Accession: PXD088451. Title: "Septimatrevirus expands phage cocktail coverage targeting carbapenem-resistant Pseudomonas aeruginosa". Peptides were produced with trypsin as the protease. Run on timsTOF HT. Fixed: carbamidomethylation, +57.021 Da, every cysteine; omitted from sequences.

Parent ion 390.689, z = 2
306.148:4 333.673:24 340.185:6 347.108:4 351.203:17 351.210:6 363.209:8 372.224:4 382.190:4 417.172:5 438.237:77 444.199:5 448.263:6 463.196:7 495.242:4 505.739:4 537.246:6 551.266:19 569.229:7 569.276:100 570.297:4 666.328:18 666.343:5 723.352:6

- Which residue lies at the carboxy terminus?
  Lysine (K).

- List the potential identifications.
  GGPMSFGK
Probability: 99%
Lower-ranked matches: none

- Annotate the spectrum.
  y3+ 351.203
y4+ 438.237
y5+ 569.276
y6+ 666.328
y6++ 333.673
y7+ 723.352
y5-H2O+ 551.266

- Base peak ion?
  m/z 569.276, ion y5+, the last 5 residues (MSFGK), charge 1+.

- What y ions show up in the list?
  y3, y4, y5, y6 and y7.